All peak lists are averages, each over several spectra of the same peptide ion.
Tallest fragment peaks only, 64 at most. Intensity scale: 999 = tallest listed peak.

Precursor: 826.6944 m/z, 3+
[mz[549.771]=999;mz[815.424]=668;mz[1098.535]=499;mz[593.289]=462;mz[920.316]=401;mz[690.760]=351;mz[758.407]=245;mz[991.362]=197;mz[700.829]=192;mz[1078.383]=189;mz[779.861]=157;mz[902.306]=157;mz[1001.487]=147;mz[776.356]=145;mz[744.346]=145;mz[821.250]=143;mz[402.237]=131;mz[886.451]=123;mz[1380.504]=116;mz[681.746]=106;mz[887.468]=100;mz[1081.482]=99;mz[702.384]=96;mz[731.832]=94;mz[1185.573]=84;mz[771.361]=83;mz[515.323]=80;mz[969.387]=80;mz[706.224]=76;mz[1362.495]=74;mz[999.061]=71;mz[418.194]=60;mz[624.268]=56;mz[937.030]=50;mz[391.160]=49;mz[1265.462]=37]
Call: EGMGDSEDVASSQSPDAGGDALGGLR (prob. 0.99)
Formula: C97H156N30O44S | Calculated mass: 2477.0612 Da | Explained intensity: 81% | Order taken from the database: E1-E7, S12-Q13, G19-A21, G23-R26
Peaks accounted for:
* 402.237 = y4
* 515.323 = y5
* 549.771 = y12 2+
* 593.289 = y13 2+
* 700.829 = y15 2+
* 706.224 = b7
* 744.346 = y16 2+
* 758.407 = y8
* 771.361 = y17-NH3 2+
* 779.861 = y17 2+
* 815.424 = y9
* 821.250 = b8
* 886.451 = y10
* 887.468 = y10 isotope
* 902.306 = b9-H2O
* 920.316 = b9
* 991.362 = b10
* 1001.487 = y11
* 1078.383 = b11
* 1098.535 = y12
* 1185.573 = y13
* 1362.495 = b14-H2O
* 1380.504 = b14

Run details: The sample was taken from Zea mays. Fragmentation mode: CID.